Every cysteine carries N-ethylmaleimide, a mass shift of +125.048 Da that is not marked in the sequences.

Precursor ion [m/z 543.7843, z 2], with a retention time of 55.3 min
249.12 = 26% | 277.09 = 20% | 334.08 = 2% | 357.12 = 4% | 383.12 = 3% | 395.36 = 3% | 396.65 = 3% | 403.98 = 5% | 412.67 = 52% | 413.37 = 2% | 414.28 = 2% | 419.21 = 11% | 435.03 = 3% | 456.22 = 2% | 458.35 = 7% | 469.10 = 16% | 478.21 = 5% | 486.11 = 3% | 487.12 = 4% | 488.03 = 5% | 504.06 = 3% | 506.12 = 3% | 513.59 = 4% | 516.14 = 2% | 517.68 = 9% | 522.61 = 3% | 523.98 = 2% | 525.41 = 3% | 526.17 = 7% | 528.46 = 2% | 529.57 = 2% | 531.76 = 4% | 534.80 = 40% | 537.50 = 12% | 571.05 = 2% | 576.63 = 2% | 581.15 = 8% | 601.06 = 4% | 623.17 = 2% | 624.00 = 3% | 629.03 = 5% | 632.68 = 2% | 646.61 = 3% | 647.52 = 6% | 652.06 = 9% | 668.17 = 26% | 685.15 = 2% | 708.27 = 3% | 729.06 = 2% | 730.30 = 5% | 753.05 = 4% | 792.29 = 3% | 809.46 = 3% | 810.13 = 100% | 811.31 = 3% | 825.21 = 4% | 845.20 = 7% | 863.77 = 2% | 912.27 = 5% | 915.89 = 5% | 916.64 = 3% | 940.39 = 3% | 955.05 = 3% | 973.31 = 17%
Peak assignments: y4 581.15; y5 652.06; y7 810.13; y8 973.31; b2 277.09; b3 334.08; b4 435.03; b5 506.12; b8 940.39; y7-H2O 792.29; b5-H2O 488.03; a2 249.12; p-H2O^2 534.80
Plausible peptides:
* IYGTAWFTK (confidence 0.99)
Modified residues: none
Calculated monoisotopic mass: 1085.5546 Da
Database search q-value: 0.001
Observed mass: 1085.554 Da
Stretches of unproven order: W6-T8

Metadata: Protein digestion was performed with trypsin. Instrument used: Orbitrap Fusion Lumos. Fragmentation used: CID. Fragments were measured at unit resolution, so match them within 0.5 m/z.